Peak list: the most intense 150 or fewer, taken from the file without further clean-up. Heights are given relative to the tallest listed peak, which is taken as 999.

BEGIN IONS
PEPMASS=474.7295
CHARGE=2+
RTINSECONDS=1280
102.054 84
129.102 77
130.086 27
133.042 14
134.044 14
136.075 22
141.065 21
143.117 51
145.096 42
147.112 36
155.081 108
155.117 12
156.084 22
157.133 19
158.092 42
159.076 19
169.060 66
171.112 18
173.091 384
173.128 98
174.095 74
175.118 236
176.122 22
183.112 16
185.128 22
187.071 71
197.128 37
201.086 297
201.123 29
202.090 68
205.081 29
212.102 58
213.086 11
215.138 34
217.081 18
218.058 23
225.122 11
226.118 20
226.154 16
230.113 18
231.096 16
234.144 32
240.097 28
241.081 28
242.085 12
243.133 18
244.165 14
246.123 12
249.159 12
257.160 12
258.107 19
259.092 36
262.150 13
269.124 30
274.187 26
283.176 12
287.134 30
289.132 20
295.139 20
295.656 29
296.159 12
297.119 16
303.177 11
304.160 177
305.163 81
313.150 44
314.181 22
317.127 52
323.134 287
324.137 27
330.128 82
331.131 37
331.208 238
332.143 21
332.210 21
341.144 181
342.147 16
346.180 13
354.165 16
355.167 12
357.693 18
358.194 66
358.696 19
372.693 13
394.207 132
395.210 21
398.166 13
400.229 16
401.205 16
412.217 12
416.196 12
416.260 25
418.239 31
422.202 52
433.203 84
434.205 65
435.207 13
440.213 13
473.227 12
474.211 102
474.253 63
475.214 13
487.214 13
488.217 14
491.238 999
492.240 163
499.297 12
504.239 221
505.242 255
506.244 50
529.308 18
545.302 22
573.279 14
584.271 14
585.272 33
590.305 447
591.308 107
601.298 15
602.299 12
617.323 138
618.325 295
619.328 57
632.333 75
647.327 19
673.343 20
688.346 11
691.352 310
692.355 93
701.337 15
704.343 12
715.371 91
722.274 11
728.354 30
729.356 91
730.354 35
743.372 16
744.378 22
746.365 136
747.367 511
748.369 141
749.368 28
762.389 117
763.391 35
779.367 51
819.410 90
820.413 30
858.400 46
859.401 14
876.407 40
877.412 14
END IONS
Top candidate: EGATVC[Carbamidomethyl]GVR
Confidence in the match: 99%
Also possible: none found
Mods: carbamidomethylation on C6 | Calculated monoisotopic mass: 947.4495 Da | Error: -5.3 ppm | Matched intensity: 38% | Measured neutral mass: 947.444 Da
Marked peaks:
mz,ion
102.05,a1
133.04,C(cam) immonium
158.09,y1-NH3
159.08,a2
169.06,b2-H2O
175.12,y1
176.12,y1 13C
187.07,b2
230.11,a3
240.10,b3-H2O
246.12,y4++
257.16,y2-NH3
258.11,b3
274.19,y2
295.66,y5++
296.16,y5++ 13C
314.18,y3-NH3
317.13,int. VC[Carbamidomethyl]G
331.21,y3
332.21,y3 13C
341.14,b4-H2O
342.15,b4-H2O 13C
346.18,y6++
372.69,y7-H2O++
401.21,y8-H2O++
416.20,int. VC[Carbamidomethyl]GV
440.21,b5-H2O
473.23,y4-H2O
491.24,y4
492.24,y4 13C
573.28,y5-NH3
590.31,y5
591.31,y5 13C
673.34,y6-H2O
691.35,y6
692.36,y6 13C
744.38,y7-H2O
762.39,y7
763.39,y7 13C
819.41,y8
820.41,y8 13C

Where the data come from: Peptides were generated by digestion with trypsin. The measurements used Orbitrap Fusion Lumos as the mass spectrometer and HCD for fragmentation.